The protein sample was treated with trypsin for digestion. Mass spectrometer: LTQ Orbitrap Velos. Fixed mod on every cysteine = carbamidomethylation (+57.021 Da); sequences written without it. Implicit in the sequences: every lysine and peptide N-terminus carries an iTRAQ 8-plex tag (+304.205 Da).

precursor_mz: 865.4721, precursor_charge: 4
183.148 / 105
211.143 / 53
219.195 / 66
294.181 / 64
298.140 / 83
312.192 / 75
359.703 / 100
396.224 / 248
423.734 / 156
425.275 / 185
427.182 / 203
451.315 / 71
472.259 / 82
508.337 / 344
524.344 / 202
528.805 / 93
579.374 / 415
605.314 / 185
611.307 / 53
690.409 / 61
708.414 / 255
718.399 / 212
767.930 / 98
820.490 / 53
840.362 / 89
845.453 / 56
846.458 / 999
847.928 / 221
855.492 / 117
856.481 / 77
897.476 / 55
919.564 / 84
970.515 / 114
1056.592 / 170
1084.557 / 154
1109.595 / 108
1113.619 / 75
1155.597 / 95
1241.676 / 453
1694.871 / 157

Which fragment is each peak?
* 846.458 = b5
* 1241.676 = b9
* 579.374 = y3
* 508.337 = y2
* 708.414 = y4
* 396.224 = int QPIG
* 847.928 = y13²⁺
* 718.399 = b4
* 427.182 = int PAEE
* 524.344 = int PTLLV
* 605.314 = b3
* 425.275 = int PTLL
* 1056.592 = b7
* 1694.871 = y13
* 1084.557 = y7
* 855.492 = y5
* 970.515 = y6
* 1109.595 = y18²⁺
* 183.148 = int PI-CO
* 1155.597 = y8
* 298.140 = int PAE
* 1113.619 = b8
* 312.192 = int PTL
* 451.315 = y1
* 294.181 = int PTL-H2O
* 690.409 = y4-H2O
* 897.476 = y14²⁺
* 211.143 = int PI

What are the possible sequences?
DANLQPIGQPTLLVPAEELANDFEAGK
Certainty: 99%